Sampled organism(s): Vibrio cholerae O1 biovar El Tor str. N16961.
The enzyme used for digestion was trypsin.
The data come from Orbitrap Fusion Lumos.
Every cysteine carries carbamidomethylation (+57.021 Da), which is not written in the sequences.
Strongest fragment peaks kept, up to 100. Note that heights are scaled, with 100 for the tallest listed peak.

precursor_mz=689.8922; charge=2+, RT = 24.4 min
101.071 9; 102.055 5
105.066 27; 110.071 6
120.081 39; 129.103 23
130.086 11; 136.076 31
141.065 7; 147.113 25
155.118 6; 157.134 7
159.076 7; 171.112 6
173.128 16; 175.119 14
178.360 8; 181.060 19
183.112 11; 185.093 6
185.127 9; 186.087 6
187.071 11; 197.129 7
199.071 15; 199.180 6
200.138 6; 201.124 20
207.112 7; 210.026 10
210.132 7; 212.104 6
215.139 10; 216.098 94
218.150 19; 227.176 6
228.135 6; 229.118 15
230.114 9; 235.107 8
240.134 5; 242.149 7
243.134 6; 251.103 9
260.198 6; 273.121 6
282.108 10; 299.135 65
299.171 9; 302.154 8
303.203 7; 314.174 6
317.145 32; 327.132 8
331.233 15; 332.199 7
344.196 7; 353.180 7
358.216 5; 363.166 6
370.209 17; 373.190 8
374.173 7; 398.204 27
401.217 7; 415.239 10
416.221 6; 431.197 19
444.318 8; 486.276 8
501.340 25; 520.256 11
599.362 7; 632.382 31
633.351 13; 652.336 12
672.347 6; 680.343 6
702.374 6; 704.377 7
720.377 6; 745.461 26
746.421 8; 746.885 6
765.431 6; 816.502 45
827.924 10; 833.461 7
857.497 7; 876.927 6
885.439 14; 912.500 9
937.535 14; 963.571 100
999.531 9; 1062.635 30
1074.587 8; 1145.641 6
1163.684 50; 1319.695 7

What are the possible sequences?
{"SQTVFAIMGLLAK": "high, 99%"}

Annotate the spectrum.
963.571 (y9), 216.098 (b2), 299.135 (b3-H2O), 1163.684 (y11), 816.502 (y8), 120.081 (immonium F), 317.145 (b3), 632.382 (y6), 1062.635 (y10), 398.204 (b4-H2O), 745.461 (y7), 147.113 (y1), 501.340 (y5), 129.103 (y1-H2O), 201.124 (y2-NH3), 218.150 (y2), 331.233 (y3), 199.071 (b2-NH3), 130.086 (y1-NH3), 415.239 (int. IMGL), 230.114 (int. QT), 101.071 (immonium Q), 185.127 (int. AI), 444.318 (y4), 302.154 (int. IMG), 373.190 (int. AIMG), 157.134 (int. AI-CO), 332.199 (int. FAI), 199.180 (int. LL-CO), 212.104 (int. QT-H2O), 200.138 (y2-H2O), 227.176 (int. LL), 171.112 (int. GL)

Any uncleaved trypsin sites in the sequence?
Count: 0.

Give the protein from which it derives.
Oligopeptide ABC transporter, ATP-binding protein (VC_1094, Q9KT11), residues 48 to 60.